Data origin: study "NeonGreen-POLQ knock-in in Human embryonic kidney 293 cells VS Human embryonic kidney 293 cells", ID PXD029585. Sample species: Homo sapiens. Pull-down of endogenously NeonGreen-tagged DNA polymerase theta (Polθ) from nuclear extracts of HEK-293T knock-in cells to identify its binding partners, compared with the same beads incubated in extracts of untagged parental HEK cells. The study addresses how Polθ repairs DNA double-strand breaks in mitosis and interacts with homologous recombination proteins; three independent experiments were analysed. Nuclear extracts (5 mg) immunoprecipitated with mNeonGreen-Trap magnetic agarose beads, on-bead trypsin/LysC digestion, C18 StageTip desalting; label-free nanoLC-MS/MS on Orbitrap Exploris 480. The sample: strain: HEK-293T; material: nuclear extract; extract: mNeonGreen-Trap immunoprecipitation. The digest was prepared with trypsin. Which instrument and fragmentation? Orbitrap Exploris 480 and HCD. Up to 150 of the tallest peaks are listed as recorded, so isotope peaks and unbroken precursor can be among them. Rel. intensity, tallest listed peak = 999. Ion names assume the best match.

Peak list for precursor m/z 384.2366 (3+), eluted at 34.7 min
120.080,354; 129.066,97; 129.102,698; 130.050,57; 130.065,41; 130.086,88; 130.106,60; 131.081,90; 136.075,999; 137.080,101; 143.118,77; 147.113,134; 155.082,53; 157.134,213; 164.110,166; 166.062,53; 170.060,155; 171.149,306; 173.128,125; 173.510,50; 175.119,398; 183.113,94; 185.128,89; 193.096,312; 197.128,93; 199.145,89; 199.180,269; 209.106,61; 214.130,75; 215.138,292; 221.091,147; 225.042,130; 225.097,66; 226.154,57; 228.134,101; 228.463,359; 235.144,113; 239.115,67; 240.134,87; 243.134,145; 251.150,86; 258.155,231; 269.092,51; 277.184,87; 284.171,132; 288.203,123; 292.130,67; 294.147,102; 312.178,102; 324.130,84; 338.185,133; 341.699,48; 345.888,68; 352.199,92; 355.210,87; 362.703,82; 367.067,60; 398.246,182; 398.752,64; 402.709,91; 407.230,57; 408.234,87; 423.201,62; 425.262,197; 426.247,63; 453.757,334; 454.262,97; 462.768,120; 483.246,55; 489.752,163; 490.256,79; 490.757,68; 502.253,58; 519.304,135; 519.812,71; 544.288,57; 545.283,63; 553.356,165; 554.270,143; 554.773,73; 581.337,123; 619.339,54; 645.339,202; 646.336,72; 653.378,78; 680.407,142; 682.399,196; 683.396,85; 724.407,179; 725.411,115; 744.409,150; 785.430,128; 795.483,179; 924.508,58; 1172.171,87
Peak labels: 175.119 y1 +R, 288.203 y2 +I, 425.262 y3 +H, 553.356 y4 +K, 277.184 y4^2, 682.399 y5 +E, 341.699 y5^2, 795.483 y6 +L, 398.246 y6^2, 462.768 y7^2 +E, 519.304 y8^2 +L, 408.234 y3-NH3, 453.757 y7-H2O^2, 355.210 b6-NH3^2, 199.180 a2, 398.752 y6^2+i, 454.262 y7-H2O^2+i
Best match: LLELEKHIR
Est. probability: 0.99
Other contenders: none in contention
PTMs: none | Theoretical neutral mass: 1149.6870 Da | Bond coverage: 8 of 8